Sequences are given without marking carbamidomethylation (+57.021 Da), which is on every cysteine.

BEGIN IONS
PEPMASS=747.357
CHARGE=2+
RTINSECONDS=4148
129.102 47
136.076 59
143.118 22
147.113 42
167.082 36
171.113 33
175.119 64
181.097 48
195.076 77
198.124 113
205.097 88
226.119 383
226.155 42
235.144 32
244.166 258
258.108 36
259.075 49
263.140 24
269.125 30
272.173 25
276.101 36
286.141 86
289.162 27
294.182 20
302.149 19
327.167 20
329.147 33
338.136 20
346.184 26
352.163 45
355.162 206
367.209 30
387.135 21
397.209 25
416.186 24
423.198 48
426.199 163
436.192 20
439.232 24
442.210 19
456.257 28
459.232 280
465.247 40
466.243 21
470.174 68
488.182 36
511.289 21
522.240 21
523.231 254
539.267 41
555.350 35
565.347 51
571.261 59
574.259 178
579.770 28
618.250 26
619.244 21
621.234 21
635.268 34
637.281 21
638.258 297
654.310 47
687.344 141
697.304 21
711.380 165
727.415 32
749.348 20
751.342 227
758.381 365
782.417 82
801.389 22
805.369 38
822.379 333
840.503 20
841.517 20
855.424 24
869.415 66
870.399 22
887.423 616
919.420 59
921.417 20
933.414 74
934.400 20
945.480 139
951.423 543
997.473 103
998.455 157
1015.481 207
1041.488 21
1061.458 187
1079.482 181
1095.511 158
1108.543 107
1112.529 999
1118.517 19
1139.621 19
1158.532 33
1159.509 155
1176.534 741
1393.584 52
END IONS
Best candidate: FGIPQEAIDSM(+15.99)NR, probability 0.99
Modified residues: oxidation on M11
Calculated mass: 1492.6980 Da
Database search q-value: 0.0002
From protein: isocitrate dehydrogenase (NAD(+)) (g.35373, A0A1B6EX06)
Position in protein: 84-96
Precursor neutral mass: 1492.699 Da
Order taken from the database: F1-G2, S10-M11
Identified fragments:
* 1112.53 = y10-CH4SO+
* 1176.53 = y10+
* 887.42 = y8-CH4SO+
* 951.42 = y8+
* 758.38 = y7-CH4SO+
* 822.38 = y7+
* 638.26 = y5+
* 459.23 = y4-CH4SO+
* 523.23 = y4+
* 751.34 = y6+
* 1015.48 = y9-CH4SO+
* 355.16 = int(PQE)
* 1079.48 = y9+
* 574.26 = y5-CH4SO+
* 426.20 = int(PQEA)
* 1159.51 = y10-NH3+
* 687.34 = y6-CH4SO+
* 205.10 = b2+
* 933.41 = y8-H2O+
* 175.12 = y1+
* 654.31 = int(PQEAID)
* 329.15 = int(QEA)
* 1158.53 = y10-H2O+
* 579.77 = y10-H2O++
* 289.16 = y2+
* 621.23 = y5-NH3+
* 1041.49 = b10-NH3+
* 934.40 = y8-NH3+

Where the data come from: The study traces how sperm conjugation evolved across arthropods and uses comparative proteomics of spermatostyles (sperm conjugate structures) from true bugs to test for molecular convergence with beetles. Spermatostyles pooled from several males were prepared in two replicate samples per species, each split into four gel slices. Sample details: organism: Cuerna striata; material: spermatostyles (pooled from several males); extract: SDS-PAGE gel slice, in-gel tryptic digest; fraction: gel slice 3. Proteins were digested with trypsin. MS/MS acquired on Orbitrap Fusion Lumos.